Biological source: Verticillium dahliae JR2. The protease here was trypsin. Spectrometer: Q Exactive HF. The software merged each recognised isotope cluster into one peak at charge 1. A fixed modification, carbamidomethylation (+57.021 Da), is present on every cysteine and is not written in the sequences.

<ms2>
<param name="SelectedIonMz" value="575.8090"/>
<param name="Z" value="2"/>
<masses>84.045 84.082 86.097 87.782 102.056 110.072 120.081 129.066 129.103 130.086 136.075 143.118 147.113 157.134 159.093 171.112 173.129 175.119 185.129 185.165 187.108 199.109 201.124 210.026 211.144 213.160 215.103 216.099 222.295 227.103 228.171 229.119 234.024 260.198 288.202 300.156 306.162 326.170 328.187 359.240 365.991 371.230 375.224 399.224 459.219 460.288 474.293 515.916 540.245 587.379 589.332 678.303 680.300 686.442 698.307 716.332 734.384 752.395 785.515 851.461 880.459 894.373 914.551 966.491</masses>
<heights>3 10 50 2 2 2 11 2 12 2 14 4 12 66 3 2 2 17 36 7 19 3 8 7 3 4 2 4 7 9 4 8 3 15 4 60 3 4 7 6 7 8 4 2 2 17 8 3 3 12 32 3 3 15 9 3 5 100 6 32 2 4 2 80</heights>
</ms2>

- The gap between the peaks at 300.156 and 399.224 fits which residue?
  Observed difference: 99.068. Matching residue: valine (V). Residue mass: 99.068.

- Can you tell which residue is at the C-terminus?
  R (arginine).

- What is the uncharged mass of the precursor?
  It is 1149.603 Da, since (m/z − 1.00728) × 2 gives that value.

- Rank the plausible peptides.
  - ALDVYETALR	firm, 99%

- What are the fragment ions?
  imm E-H2O = 84.045; imm L/I = 86.097; imm E = 102.056; imm Y = 136.075; a2 = 157.134; y1 = 175.119; b2 = 185.129; internal-DV-CO = 187.108; internal-LD-CO = 201.124; internal-DV = 215.103; internal-LD = 229.119; y2 = 288.202; b3 = 300.156; internal-LDV = 328.187; y3 = 359.240; a4 = 371.230; b4 = 399.224; y4 = 460.288; y5 = 589.332; y6-H2O = 734.384; y6 = 752.395; y7 = 851.461; y8 = 966.491

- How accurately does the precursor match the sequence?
  The computed m/z is 575.8088; the error is therefore +0.4 ppm.